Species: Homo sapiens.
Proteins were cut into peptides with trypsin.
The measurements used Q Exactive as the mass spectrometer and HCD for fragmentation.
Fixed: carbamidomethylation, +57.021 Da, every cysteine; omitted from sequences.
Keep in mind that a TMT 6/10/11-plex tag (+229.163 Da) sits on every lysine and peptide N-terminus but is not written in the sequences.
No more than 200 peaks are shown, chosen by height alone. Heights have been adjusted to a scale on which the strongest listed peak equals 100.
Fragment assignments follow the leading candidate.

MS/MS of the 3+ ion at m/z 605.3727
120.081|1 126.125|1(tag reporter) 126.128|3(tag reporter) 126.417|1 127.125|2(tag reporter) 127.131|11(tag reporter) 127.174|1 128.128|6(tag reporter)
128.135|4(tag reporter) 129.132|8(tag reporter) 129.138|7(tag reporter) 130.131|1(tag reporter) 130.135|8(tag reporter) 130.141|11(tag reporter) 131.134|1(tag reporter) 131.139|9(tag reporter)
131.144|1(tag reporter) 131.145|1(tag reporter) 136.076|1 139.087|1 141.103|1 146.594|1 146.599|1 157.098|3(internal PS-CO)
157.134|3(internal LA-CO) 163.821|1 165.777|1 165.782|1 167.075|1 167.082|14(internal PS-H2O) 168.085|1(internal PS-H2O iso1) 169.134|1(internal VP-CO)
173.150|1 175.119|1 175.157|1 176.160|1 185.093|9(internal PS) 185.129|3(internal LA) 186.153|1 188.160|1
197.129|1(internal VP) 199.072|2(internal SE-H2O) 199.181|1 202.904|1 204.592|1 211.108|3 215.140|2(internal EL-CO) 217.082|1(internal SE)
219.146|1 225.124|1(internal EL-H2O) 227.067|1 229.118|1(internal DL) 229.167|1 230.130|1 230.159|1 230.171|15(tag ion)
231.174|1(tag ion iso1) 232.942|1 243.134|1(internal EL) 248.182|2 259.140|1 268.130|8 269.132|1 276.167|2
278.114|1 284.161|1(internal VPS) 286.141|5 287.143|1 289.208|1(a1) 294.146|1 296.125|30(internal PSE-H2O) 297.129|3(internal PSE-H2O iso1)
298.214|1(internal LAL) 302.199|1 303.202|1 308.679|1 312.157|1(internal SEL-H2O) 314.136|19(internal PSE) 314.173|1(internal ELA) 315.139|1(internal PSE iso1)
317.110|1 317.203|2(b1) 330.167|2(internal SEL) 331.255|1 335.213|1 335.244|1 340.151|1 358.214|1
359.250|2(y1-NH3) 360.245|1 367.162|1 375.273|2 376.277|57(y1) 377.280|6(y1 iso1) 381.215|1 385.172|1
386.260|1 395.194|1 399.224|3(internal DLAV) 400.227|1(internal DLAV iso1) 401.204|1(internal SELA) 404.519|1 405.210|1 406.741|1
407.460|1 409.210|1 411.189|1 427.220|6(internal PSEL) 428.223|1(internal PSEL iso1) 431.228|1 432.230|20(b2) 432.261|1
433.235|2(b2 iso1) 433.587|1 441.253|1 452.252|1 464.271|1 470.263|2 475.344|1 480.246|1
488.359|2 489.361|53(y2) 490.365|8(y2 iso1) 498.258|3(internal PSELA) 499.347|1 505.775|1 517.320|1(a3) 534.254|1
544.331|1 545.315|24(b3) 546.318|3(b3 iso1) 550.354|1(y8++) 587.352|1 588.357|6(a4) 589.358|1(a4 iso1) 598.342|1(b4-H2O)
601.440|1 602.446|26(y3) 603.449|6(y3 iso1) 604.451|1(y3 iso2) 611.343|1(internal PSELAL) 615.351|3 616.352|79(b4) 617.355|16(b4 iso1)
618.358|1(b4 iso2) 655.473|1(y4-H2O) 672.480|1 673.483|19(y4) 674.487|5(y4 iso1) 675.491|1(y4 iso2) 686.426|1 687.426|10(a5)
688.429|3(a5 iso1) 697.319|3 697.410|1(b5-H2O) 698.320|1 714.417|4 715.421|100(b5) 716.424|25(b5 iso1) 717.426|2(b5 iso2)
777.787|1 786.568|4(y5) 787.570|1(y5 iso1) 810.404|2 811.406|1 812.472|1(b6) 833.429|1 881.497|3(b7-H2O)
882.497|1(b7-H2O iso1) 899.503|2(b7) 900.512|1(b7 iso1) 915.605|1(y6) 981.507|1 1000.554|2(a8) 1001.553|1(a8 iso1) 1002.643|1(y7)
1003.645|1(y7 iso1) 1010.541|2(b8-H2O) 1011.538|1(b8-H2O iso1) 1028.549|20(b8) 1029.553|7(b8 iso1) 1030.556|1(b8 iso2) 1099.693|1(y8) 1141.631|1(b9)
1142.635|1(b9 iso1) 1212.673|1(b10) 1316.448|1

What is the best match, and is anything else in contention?
SDLAVPSELALLK
Confidence in the match: almost certain, 99%

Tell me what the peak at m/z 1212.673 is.
That's b10 at m/z 1212.673, in other words the first 10 residues (SDLAVPSELA), charge 1+.